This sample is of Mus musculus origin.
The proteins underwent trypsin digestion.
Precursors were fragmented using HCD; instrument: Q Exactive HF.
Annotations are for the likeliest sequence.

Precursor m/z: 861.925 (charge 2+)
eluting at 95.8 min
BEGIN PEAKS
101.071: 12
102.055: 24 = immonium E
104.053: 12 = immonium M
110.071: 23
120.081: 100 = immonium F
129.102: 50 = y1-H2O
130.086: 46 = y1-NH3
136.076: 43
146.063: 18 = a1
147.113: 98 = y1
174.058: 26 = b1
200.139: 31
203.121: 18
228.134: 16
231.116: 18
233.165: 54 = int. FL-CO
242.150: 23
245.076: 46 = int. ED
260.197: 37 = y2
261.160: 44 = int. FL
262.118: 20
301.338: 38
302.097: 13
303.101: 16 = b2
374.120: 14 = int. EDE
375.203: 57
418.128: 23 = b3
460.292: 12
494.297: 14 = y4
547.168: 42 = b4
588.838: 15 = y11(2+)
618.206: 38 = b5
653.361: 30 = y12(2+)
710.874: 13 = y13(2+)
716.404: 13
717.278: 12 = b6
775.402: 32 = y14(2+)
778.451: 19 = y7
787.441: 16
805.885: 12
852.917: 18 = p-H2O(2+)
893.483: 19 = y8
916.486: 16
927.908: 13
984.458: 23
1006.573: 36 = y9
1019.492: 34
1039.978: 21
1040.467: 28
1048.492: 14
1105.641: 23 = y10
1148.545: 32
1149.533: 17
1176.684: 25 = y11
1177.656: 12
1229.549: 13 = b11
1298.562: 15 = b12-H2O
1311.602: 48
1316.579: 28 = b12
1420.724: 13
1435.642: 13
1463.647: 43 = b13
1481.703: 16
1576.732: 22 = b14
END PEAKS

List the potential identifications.
[+42.0106]-MEDEAVLDRGASFLK
Estimated probability: 99%

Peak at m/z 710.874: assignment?
m/z 710.874 is assigned as y13(2+), that is, the last 13 residues (DEAVLDRGASFLK), charge 2+.

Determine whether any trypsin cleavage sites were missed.
The enzyme failed to cut after R9, giving a count of 1.

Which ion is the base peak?
The ion immonium F accounts for m/z 120.081: the immonium ion of phenylalanine.

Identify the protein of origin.
Electrogenic sodium bicarbonate cotransporter 1 (Slc4a4, O88343), residues 1 to 15.